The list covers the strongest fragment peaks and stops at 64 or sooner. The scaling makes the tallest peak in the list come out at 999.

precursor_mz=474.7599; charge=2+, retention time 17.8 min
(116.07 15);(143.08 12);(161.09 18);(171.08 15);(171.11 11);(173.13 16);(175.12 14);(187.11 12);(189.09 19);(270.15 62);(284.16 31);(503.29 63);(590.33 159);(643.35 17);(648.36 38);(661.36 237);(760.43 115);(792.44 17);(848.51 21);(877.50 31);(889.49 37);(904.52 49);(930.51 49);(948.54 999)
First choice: STVASGTVAR [99%]
Mods: none
Chemical formula: C38H69N13O15
Monoisotopic mass: 947.5036 Da
Matched intensity: 35%
Bonds covered: 5 of 9
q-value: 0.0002
From protein: Nucleolar GTP-binding protein 2 (GNL2, Q13823)
Residues: 64-73
Residues whose order the peaks leave open: S1-T2, G6-A9
Assigned peaks:
(116.07 15) unknown;(143.08 12) unknown;(161.09 18) a2;(171.08 15) b2-H2O;(171.11 11) unknown;(173.13 16) unknown;(175.12 14) y1;(187.11 12) unknown;(189.09 19) b2;(270.15 62) b3-H2O;(284.16 31) unknown;(503.29 63) y5;(590.33 159) y6;(643.35 17) y7-H2O;(648.36 38) unknown;(661.36 237) y7;(760.43 115) y8;(792.44 17) unknown;(848.51 21) unknown;(877.50 31) unknown;(889.49 37) unknown;(904.52 49) unknown;(930.51 49) unknown;(948.54 999) unknown

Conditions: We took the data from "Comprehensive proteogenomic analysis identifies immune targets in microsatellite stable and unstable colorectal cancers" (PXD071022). The sample was sourced from Homo sapiens. Conditions of this sample: material: primary tumor tissue (colon); clinical group: colorectal adenocarcinoma; extract: HLA class I peptides (W6/32 immunoprecipitation). The peptides were analyzed without enzymatic digestion. Spectra were acquired on Orbitrap Ascend.